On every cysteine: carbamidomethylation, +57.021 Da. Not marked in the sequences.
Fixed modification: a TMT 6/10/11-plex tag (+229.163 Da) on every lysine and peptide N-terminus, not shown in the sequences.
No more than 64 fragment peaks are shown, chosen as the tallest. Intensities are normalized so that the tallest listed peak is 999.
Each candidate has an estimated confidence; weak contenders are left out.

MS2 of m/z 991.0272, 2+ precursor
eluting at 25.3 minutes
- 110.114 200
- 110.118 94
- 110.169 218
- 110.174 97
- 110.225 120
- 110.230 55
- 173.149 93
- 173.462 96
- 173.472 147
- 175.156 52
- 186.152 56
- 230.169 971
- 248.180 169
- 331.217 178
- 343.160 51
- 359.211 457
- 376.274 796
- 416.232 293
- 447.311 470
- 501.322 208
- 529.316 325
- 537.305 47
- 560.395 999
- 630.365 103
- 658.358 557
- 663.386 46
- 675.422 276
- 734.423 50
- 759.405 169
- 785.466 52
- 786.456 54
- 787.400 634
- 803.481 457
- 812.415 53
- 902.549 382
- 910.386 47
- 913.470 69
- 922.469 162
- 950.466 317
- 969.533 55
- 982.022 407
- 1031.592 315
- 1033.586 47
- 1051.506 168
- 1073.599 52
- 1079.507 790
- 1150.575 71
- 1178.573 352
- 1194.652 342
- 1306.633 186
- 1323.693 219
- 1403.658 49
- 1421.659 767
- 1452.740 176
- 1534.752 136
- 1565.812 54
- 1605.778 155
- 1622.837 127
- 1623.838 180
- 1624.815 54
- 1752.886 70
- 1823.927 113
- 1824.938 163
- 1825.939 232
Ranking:
1. EGLEEYEVQDLAK: 0.99
Calculated monoisotopic mass: 1980.0457 Da | Precursor mass error: -3.0 ppm | Explained intensity: 83% | Bond coverage: 12 of 12 | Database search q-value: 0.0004 | Protein: Glycine cleavage system P protein (CTHT_0010930, G0S0R1) | Location: 141-153 | Neutral mass: 1980.040 Da
Peak assignments:
230.169 intact tag
331.217 a1
343.160 int VQD
359.211 b1
376.274 y1
416.232 b2
447.311 y2
501.322 a3
529.316 b3
560.395 y3
630.365 a4
658.358 b4
675.422 y4
759.405 a5
785.466 y5-H2O
786.456 y5-NH3
787.400 b5
803.481 y5
902.549 y6
922.469 a6
950.466 b6
982.022 p-H2O^2+
1031.592 y7
1051.506 a7
1079.507 b7
1150.575 a8
1178.573 b8
1194.652 y8
1306.633 b9
1323.693 y9
1403.658 b10-H2O
1421.659 b10
1452.740 y10
1534.752 b11
1565.812 y11
1605.778 b12
1622.837 y12
1623.838 y12 iso1

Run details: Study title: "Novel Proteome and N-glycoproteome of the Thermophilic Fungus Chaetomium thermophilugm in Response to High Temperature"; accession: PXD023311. Species sampled: Thermochaetoides thermophila. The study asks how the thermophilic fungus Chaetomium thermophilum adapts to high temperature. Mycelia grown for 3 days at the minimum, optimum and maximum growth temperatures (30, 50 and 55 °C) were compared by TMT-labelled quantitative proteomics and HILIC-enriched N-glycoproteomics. Recorded for this sample: strain: CGMCC 3.17990; material: mycelium; medium: CCM medium; time: 3 days growth; temperature: 30, 50 and 55 °C mixed in one TMT set; fraction: 2. Digestion was done with trypsin. Measured on Q Exactive Plus (HCD).